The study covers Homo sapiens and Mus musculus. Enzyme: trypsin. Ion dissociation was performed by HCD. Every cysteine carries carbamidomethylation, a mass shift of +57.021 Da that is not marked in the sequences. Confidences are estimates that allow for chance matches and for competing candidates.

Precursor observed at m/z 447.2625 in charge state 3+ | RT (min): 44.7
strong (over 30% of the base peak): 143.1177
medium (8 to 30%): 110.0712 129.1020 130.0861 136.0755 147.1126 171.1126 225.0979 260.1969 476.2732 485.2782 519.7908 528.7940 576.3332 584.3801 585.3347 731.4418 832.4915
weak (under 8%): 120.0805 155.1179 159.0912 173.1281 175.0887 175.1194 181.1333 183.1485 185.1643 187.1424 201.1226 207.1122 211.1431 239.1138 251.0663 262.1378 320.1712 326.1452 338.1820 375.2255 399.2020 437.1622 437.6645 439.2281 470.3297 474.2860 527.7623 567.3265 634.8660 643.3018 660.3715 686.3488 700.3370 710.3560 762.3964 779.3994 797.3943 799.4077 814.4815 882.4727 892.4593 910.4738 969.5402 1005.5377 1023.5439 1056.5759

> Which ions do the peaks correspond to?
110.0712 → imm. H
120.0805 → imm. F
129.1020 → y1-18
130.0861 → y1-17
143.1177 → a2
147.1126 → y1
171.1126 → b2
173.1281 → int LS-28
183.1485 → int PL-28
187.1424 → y3^2
201.1226 → int LS
211.1431 → int PL
225.0979 → int SH
239.1138 → int HT
260.1969 → y2
320.1712 → int LSH-18
326.1452 → int SHT
338.1820 → int LSH
439.2281 → int LSHT
470.3297 → y4
476.2732 → y9-18^2
485.2782 → y9^2
519.7908 → y10-18^2
528.7940 → y10^2
576.3332 → y11-18^2
584.3801 → y6
585.3347 → y11^2
634.8660 → y12^2
731.4418 → y7
814.4815 → y8-18
832.4915 → y8
969.5402 → y9
1056.5759 → y10

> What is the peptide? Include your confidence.
AVLSHTFGGPLLK - very high

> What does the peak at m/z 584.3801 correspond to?
Ion: y6. m/z: 584.3801. Corresponds to the last 6 residues (GGPLLK), charge 1+.